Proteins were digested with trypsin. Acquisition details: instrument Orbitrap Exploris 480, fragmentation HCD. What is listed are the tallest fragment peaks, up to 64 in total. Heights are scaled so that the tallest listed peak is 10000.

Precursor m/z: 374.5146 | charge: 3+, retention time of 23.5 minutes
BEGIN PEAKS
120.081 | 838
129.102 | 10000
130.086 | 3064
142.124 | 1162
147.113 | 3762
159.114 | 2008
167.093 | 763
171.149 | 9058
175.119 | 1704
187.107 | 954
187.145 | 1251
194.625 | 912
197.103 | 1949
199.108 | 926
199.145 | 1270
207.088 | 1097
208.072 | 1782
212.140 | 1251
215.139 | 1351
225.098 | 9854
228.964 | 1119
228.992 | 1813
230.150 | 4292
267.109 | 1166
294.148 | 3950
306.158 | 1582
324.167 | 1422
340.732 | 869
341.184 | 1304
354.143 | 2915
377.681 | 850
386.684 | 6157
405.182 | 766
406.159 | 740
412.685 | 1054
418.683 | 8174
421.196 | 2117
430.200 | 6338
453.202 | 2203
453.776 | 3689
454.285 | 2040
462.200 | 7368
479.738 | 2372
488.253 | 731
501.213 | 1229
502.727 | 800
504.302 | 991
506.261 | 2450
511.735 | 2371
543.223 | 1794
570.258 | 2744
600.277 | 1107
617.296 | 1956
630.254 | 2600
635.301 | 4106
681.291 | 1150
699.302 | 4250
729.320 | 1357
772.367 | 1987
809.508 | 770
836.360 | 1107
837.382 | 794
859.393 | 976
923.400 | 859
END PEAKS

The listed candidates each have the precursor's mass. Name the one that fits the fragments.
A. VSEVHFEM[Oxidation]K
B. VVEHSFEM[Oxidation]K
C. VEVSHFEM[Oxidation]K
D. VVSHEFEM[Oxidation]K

VVSHEFEM[Oxidation]K (D).

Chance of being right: 99%
Marked peaks:
F immonium 120.081
y1-H2O 129.102
y1-NH3 130.086
y1 147.113
a2 171.149
b2 199.145
y2-CH4SO 230.150
y2 294.148
int(VSH-H2O) 306.158
int(VSH) 324.167
int(SHE) 354.143
y6-CH4SO++ 386.684
y3-H2O 405.182
int(EFE) 406.159
y6++ 418.683
y7-CH4SO++ 430.200
y7++ 462.200
y8-CH4SO++ 479.738
int(SHEF) 501.213
y8-H2O++ 502.727
y4-CH4SO 506.261
y8++ 511.735
int(HEFE) 543.223
y4 570.258
y5-CH4SO 635.301
y5-H2O 681.291
y5 699.302
y6-CH4SO 772.367
y6 836.360
y7-CH4SO 859.393
y7 923.400